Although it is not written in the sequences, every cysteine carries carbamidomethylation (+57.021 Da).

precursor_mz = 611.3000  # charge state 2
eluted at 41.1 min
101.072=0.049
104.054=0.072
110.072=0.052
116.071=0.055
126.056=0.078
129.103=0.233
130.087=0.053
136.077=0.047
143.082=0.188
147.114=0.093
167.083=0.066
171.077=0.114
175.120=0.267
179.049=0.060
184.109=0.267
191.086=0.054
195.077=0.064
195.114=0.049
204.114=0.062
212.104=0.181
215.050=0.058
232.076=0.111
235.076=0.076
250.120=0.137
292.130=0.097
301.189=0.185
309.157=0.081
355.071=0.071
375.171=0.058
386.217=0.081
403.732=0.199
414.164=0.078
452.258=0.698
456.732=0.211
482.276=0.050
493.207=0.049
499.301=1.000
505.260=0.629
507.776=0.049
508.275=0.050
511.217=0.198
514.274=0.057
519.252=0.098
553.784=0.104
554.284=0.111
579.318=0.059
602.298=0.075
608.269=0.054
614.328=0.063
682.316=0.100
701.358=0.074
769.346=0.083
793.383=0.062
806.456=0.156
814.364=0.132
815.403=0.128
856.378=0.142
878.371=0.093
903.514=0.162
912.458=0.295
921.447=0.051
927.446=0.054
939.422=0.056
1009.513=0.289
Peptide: N(+0.98)PPPNSDPNLR
ID confidence: 95%
Also possible: -
Mods: deamidation on N1 | Elemental formula: C51H80N16O19 | Theoretical neutral mass: 1220.5786 Da | Error: +5.6 ppm | Cleavages seen: 8 of 10 | Protein match: Far upstream element-binding protein 3 (FUBP3, Q96I24) | Organism: Homo sapiens | Measured neutral mass: 1220.585 Da
Peak labels: y1 at 175.120; y4 at 499.301; y5 at 614.328; y6 at 701.358; y7 at 815.403; y8 at 912.458; y8++ at 456.732; y9 at 1009.513; y9++ at 505.260; y10++ at 553.784; b6 at 608.269; y4-NH3 at 482.276; b2-H2O at 195.077; b3-H2O at 292.130; p-H2O++ at 602.298; int. PPN at 309.157; int. PNSD at 414.164; int. PPNSD at 511.217; y10++ isotope at 554.284

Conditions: Sample from Homo sapiens. Sample conditions: material: cell line. enzyme=trypsin. Fragmentation | HCD.